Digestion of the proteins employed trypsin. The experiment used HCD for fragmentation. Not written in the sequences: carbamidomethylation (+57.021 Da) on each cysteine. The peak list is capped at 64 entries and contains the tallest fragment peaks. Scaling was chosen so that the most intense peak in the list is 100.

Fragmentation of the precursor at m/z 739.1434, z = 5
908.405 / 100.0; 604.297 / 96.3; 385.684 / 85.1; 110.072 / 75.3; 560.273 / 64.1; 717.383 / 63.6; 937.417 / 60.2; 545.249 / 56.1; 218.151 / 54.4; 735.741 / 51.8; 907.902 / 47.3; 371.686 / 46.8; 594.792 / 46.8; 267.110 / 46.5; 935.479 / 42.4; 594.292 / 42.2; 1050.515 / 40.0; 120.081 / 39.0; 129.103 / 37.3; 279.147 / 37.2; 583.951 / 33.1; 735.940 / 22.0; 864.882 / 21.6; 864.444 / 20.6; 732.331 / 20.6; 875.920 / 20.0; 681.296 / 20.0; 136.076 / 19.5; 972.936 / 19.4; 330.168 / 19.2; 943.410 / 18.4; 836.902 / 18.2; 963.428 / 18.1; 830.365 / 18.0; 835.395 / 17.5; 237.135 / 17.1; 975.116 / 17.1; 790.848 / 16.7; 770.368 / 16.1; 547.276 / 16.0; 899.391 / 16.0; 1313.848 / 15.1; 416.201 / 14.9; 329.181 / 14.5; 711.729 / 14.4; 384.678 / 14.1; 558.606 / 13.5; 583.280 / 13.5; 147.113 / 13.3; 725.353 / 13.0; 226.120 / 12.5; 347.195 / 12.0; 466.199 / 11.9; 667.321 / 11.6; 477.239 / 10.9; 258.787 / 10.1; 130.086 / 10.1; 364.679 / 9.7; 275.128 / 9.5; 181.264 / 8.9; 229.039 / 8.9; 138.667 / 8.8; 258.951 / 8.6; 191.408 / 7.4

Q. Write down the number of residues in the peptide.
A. 32 residues in total.

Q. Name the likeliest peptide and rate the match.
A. (+42.01)-VHHEPQLSDKVHNDAQSFDYDHDAFLGAEEAK, 99%

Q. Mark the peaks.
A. 147.11 -> y1, 218.15 -> y2, 347.20 -> y3, 547.28 -> y5, 604.30 -> y6, 717.38 -> y7, 864.44 -> y8, 935.48 -> y9, 1050.52 -> y10, 594.29 -> y11(2+), 790.85 -> y14(2+), 907.90 -> y16(2+), 279.15 -> b2, 416.20 -> b3, 545.25 -> b4, 770.37 -> b6, 385.68 -> b6(2+), 560.27 -> b14(3+), 583.95 -> b15(3+), 943.41 -> b24(3+), 129.10 -> y1-H2O, 130.09 -> y1-NH3, 329.18 -> y3-H2O, 330.17 -> y3-NH3, 899.39 -> y16-NH3(2+), 963.43 -> y17-NH3(2+), 735.74 -> prec-NH3(5+), 226.12 -> internal PQ, 237.14 -> internal VH, 267.11 -> internal HE, 275.13 -> internal HH, 110.07 -> imm(H), 120.08 -> imm(F), 136.08 -> imm(Y), 594.79 -> y11(2+) iso1, 735.94 -> prec-NH3(5+) iso1, 908.41 -> y16(2+) iso1

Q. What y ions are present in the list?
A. y1, y2, y3, y5, y6, y7, y8, y9, y10, y11, y14 and y16.